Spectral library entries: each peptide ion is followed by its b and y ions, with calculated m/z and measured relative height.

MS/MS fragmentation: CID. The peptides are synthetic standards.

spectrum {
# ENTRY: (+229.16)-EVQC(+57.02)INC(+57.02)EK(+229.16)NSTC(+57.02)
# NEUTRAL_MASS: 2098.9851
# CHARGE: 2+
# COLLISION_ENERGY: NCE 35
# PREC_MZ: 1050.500
m/z (Th)|rel_int|Ion
867.439|1000|b10 2+
961.479|971|b12 2+
810.418|771|b9 2+
973.497|600|b6
1241.545|543|y8
746.370|486|b4
586.340|457|b3
1514.660|428|y10
859.455|400|b5
1262.571|371|b8
838.429|343|y5
821.863|314|y11 2+
967.472|286|y6
359.213|257|b1
458.281|257|b2
910.955|257|b11 2+
1354.629|257|y9
1127.502|229|y7
1642.719|171|y11
1741.787|143|y12
1133.528|86|b7
481.171|57|y4
}

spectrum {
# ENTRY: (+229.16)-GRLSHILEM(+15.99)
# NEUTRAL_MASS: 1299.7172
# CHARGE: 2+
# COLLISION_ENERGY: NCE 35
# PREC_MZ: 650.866
m/z (Th)|rel_int|Ion
568.343|1000|b8 2+
503.822|370|b7 2+
447.280|230|b6 2+
643.409|110|b4
893.552|110|b6
780.468|80|b5
390.738|70|b5 2+
1006.636|60|b7
408.180|40|y3
556.377|30|b3
745.355|30|y6
1135.678|30|b8
295.096|20|y2
443.293|20|b2
521.264|20|y4
858.439|20|y7
429.723|10|y7 2+
658.323|10|y5
}

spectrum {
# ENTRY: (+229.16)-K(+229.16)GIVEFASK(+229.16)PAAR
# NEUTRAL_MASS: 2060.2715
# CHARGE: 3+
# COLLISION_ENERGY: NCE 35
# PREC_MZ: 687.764
m/z (Th)|rel_int|Ion
944.087|1000|b12 2+
493.326|660|b5 2+
824.524|540|b9 2+
538.824|500|y8 2+
858.536|440|y6
414.246|400|y4
645.895|400|b8 2+
644.450|340|b2
379.270|320|b3 2+
602.379|320|b7 2+
908.569|320|b11 2+
929.573|320|y7
985.645|280|b5
652.880|260|y10 2+
587.428|240|b1
566.860|220|b6 2+
428.805|200|b4 2+
757.534|180|b3
1076.641|180|y8
737.933|160|y12 2+
603.346|140|y9 2+
429.772|120|y6 2+
465.290|120|y7 2+
856.602|120|b4
1205.684|120|y9
322.728|100|b2 2+
386.256|80|y5 2+
771.504|80|y5
1304.752|80|y10
294.218|60|b1 2+
873.050|60|b10 2+
709.422|40|y11 2+
1132.713|40|b6
1203.750|40|b7
246.156|20|y2
1290.782|20|b8
1474.858|20|y12
}

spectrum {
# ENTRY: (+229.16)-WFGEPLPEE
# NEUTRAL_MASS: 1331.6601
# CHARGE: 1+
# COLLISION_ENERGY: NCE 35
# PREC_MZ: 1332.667
m/z (Th)|rel_int|Ion
749.382|1000|b4
959.519|900|b6
1185.614|340|b8
846.435|260|b5
563.318|150|b2
620.339|120|b3
416.250|90|b1
1056.572|40|b7
584.293|30|y5
917.425|30|y8
770.357|20|y7
374.156|10|y3
}

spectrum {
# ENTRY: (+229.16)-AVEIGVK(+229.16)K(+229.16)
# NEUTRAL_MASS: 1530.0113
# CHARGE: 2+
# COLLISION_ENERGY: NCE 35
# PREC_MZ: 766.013
m/z (Th)|rel_int|Ion
733.534|1000|y2
889.624|360|y4
529.318|340|b3
1002.708|260|y5
642.402|250|b4
376.276|200|y1
501.857|190|y5 2+
699.424|160|b5
1131.750|150|y6
400.276|120|b2
578.379|120|b7 2+
301.207|110|b1
1230.819|110|y7
1155.750|100|b7
615.913|70|y7 2+
566.379|60|y6 2+
798.492|60|b6
832.602|60|y3
445.315|50|y4 2+
}

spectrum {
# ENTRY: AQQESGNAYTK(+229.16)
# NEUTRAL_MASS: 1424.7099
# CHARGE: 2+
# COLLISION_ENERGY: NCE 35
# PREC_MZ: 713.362
m/z (Th)|rel_int|Ion
640.387|1000|y3
477.323|857|y2
613.814|750|y9 2+
969.520|393|y7
376.276|357|y1
882.488|322|y6
786.338|286|b8
949.401|214|b9
677.844|196|y10 2+
1098.563|196|y8
825.467|143|y5
457.204|125|b4
1050.449|107|b10
544.236|89|b5
1226.621|71|y9
328.162|54|b3
601.258|54|b6
549.785|36|y8 2+
441.748|18|y6 2+
}